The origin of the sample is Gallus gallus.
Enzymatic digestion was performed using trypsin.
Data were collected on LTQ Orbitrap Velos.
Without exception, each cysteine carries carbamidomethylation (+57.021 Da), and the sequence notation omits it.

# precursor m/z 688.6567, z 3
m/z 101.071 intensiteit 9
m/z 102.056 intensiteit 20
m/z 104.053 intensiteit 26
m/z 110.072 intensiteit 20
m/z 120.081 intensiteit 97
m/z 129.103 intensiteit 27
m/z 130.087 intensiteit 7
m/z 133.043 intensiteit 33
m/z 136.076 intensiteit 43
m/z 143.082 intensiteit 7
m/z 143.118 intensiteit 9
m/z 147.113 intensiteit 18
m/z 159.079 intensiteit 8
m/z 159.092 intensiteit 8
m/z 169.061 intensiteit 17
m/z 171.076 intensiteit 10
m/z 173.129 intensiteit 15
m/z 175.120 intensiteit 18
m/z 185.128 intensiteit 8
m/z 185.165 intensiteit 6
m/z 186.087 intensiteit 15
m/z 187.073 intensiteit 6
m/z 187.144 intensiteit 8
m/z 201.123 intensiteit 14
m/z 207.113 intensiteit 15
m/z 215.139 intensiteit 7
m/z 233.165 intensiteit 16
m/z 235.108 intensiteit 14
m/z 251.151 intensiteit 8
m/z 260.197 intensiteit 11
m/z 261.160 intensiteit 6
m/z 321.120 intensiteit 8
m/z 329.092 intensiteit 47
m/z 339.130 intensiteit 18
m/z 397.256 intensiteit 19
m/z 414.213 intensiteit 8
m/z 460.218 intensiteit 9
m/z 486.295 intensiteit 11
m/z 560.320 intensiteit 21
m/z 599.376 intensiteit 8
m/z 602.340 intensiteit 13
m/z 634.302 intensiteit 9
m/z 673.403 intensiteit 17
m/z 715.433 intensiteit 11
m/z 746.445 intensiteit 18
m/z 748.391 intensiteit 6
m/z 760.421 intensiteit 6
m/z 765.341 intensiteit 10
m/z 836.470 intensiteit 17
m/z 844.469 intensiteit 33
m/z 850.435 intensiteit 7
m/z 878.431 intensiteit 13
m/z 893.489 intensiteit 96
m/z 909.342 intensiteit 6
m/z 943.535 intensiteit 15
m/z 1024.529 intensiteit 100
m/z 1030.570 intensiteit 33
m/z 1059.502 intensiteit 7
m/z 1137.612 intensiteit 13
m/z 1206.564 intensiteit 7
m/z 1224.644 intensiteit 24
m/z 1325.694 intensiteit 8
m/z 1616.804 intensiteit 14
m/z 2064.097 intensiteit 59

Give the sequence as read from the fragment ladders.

The 3+ precursor ion, m/z 688.6567, has neutral mass 2062.948 Da.

With water plus a proton (19.018) as the starting point, the y ladder from the C-terminus reads:
y1 147.113: +128.095 = K
y2 260.197: +113.084 = L/I
y3 397.256: +137.059 = H
y4 560.320: +163.064 = Y
y5 673.403: +113.083 = L/I
y6 836.470: +163.067 = Y
y7 893.489: +57.019 = G
y8 1024.529: +131.040 = M
y9 1137.612: +113.083 = L/I
y10 1224.644: +87.032 = S
y11 1325.694: +101.050 = T
y? 1616.804: +291.110 = tentatively Q + Y, order unknown
Last y ion to whole peptide (MH+): 447.15 = a stretch of undetermined residues

These singly charged ions give only part of the sequence: [gap 447.15][gap 291.110]TSLMGYLYHLK. L is written for L/I.

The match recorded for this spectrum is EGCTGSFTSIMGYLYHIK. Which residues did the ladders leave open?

447.15: EGC(cam)T, 447.142 by calculation
291.110: GSF, 291.122 by calculation
The peptide's calculated mass is 2062.949 Da.

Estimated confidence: 99%
Fragment assignments: 102.056: a_1 | 104.053: imm(M) | 110.072: imm(H) | 120.081: imm(F) | 129.103: y_1-H2O | 130.087: y_1-NH3 | 133.043: imm(C(cam)) | 136.076: imm(Y) | 147.113: y_1 | 159.079: a_2 | 169.061: b_2-H2O | 173.129: internal-SI-CO | 187.073: b_2 | 201.123: internal-SI | 207.113: internal-SF-CO | 235.108: internal-SF | 251.151: internal-HI | 260.197: y_2 | 329.092: b_3-H2O | 397.256: y_3 | 414.213: internal-LYH | 560.320: y_4 | 673.403: y_5 | 836.470: y_6 | 850.435: y_15-H2O²⁺ | 893.489: y_7 | 909.342: b_9-H2O | 1024.529: y_8 | 1137.612: y_9 | 1224.644: y_10 | 1325.694: y_11 | 1616.804: y_14